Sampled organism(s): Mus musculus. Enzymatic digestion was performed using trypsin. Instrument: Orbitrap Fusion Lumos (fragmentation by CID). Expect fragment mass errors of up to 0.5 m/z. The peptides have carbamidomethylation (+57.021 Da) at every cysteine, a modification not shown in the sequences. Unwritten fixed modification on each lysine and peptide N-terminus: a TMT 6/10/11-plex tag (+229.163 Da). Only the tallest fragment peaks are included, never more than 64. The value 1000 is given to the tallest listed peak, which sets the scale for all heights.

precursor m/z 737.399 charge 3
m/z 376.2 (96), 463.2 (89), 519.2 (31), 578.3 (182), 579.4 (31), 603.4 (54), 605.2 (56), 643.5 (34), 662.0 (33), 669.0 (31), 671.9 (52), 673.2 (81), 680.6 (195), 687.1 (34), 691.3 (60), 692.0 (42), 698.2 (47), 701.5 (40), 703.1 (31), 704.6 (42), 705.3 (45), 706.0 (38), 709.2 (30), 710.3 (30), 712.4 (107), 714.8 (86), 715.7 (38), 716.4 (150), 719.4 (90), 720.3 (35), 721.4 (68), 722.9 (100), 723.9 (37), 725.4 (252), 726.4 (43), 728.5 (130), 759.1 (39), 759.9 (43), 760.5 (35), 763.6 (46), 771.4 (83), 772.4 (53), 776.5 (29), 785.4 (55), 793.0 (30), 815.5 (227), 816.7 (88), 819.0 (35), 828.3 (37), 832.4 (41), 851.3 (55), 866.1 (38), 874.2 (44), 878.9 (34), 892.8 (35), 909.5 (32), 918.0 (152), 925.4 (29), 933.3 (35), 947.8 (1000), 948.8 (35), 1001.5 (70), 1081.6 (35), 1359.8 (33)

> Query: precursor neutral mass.
(m/z − 1.00728) × 3 = 2209.175 Da.

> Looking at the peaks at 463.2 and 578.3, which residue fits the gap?
With a residue mass of 115.0, aspartate (D) matches the gap of 115.1.

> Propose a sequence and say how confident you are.
* ILFIVGENDECLDSK	99%

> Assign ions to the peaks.
- b5, 815.5
- b10²⁺, 680.6
- y3, 578.3
- b14²⁺, 918.0
- b4, 716.4
- y1, 376.2
- y2, 463.2
- b5 13C, 816.7
- b7, 1001.5
- y4, 691.3
- y8²⁺, 605.2
- y5, 851.3
- b3, 603.4
- y10²⁺, 698.2
- b11²⁺, 760.5
- b10, 1359.8
- y3 13C, 579.4

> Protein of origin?
Acyl-coenzyme A amino acid N-acyltransferase 2 (Acnat2, Q8BGG9), residues 321 to 335.